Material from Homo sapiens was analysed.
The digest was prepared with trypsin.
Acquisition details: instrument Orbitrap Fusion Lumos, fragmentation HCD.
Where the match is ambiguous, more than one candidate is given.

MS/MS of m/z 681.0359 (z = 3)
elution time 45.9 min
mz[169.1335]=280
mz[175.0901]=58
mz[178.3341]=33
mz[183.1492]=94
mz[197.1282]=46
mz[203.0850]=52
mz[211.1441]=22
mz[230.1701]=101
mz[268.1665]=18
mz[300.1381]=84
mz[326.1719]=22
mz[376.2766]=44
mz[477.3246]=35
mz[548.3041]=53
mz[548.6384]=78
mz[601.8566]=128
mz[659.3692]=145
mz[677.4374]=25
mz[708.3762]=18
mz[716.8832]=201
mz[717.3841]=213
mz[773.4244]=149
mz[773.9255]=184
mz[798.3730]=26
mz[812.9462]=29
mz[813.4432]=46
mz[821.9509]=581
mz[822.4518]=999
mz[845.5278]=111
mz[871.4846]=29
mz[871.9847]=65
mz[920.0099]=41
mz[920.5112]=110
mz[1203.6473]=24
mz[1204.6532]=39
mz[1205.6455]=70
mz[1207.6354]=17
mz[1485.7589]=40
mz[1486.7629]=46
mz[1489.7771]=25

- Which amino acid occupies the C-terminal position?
  Lysine (K)

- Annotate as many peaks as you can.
  822.4518 = y13(2+) isotope, 821.9509 = y13(2+), 169.1335 = int(PV-CO), 717.3841 = y11(2+) isotope, 716.8832 = y11(2+), 773.9255 = y12(2+) isotope, 773.4244 = y12(2+), 659.3692 = y10(2+), 601.8566 = y9(2+), 845.5278 = y6, 230.1701 = tag ion, 183.1492 = int(PL-CO), 300.1381 = b3, 175.0901 = a2, 203.0850 = b2, 813.4432 = y13-NH3(2+), 197.1282 = int(PV), 376.2766 = y1, 920.0099 = y15(2+), 477.3246 = y2, 812.9462 = y13-H2O(2+), 871.4846 = y14(2+), 677.4374 = y4, 211.1441 = int(PL), 326.1719 = int(PLD), 268.1665 = int(APV), 708.3762 = y11-NH3(2+)

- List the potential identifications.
  MAPVPLDDSNRPASLTK(tmt), almost certain

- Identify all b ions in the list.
  b2 and b3.

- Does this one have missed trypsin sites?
  No missed sites.

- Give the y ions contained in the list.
  y1, y2, y4, y6, y9, y10, y11, y12, y13, y14 and y15.

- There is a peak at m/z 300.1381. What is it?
  What appears at m/z 300.1381 is b3, namely the first 3 residues (MAP), charge 1+.